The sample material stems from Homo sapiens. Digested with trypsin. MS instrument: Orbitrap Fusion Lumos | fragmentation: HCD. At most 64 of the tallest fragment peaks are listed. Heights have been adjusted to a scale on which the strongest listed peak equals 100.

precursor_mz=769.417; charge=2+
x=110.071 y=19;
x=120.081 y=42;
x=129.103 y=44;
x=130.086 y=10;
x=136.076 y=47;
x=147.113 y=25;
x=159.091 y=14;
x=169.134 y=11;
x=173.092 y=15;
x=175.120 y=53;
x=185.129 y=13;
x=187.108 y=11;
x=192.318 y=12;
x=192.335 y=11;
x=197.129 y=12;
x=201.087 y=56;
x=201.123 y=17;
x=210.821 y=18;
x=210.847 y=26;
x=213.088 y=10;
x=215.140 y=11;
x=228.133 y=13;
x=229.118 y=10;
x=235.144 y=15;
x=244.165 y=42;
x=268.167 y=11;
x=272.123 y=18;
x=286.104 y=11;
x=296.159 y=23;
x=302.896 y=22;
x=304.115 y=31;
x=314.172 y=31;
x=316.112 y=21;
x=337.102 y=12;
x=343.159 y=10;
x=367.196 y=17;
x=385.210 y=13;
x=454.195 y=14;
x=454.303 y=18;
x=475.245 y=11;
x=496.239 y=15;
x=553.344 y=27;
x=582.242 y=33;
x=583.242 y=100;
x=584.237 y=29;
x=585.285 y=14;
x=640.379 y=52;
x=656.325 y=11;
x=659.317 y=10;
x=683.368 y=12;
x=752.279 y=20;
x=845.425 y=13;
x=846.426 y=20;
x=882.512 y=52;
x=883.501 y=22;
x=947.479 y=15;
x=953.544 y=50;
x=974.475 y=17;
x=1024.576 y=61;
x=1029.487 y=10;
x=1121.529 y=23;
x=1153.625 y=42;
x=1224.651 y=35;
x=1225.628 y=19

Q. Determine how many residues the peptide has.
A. The peptide has 15 residues.

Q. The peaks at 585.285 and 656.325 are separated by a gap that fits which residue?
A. Here the gap is 71.040, a match for alanine (A) with its residue mass of 71.037.

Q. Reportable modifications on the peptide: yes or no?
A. None to report.

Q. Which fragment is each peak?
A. y5 = 553.344, y6 = 640.379, y8 = 882.512, y9 = 953.544, y10 = 1024.576, y11 = 1153.625, y12 = 1224.651, b2 = 201.087, b3 = 314.172, b4 = 385.210, b6 = 585.285, b7 = 656.325, y2-H2O = 185.129, b3-H2O = 296.159, b4-H2O = 367.196, b5-H2O = 496.239, a2 = 173.092, internal-AEA = 272.123, internal-AEAA = 343.159

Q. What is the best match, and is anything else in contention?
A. EALAEAALESPRPAL [0.99]